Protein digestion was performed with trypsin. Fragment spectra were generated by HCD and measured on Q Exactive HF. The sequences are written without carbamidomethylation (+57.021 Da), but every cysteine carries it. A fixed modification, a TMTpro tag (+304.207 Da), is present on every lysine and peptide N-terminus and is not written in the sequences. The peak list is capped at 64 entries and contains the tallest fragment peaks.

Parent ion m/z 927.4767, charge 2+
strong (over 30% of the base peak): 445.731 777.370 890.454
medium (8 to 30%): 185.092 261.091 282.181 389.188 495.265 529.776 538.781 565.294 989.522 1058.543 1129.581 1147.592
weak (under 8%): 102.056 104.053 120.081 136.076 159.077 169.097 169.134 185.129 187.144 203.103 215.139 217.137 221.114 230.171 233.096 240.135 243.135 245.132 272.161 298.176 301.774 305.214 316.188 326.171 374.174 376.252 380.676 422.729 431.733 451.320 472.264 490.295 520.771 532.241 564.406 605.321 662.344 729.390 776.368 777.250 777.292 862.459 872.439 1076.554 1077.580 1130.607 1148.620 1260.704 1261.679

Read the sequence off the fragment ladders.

A precursor at m/z 927.4767 with charge 2+ means a neutral mass of 1852.939 Da.

b series (read from the N-terminus; start 1.007, a proton):
b1 376.252: +375.245 = A with the terminal +304.21
b2 490.295: +114.043 = N
b3 605.321: +115.026 = D
b4 662.344: +57.023 = G
b5 777.370: +115.026 = D
b6 890.454: +113.084 = L/I
b7 989.522: +99.068 = V
b8 1076.554: +87.032 = S
b9 1147.592: +71.038 = A
Gap from the last b ion to MH+ - H2O: 688.34 = a gap (residues unknown)

Reading, N- to C-terminus: ANDGDLVSA<688.34> (unresolved stretches are given as masses). Leu and Ile weigh the same, so both are written L.

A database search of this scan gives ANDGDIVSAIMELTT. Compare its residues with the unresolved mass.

- IMELTT: calculated 688.347, observed 688.34
Calculated mass 1852.941 Da; observed 1852.939 Da.

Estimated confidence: almost certain, 99%
Fragment ions: 102.056 (y_1-H2O) | 104.053 (imm M) | 159.077 (SA internal) | 185.129 (AI internal) | 187.144 (LT-CO internal) | 203.103 (y_2-H2O) | 215.139 (LT internal) | 217.137 (IM-CO internal) | 221.114 (y_2) | 233.096 (ME-CO internal) | 243.135 (EL internal) | 245.132 (IM internal) | 261.091 (ME internal) | 272.161 (SAI internal) | 305.214 (tag ion) | 316.188 (y_3-H2O) | 374.174 (IME internal) | 376.252 (b_1) | 490.295 (b_2) | 605.321 (b_3) | 662.344 (b_4) | 777.370 (b_5) | 862.459 (a_6) | 872.439 (b_6-H2O) | 890.454 (b_6) | 989.522 (b_7) | 1058.543 (b_8-H2O) | 1076.554 (b_8) | 1077.580 (y_10) | 1129.581 (b_9-H2O) | 1147.592 (b_9)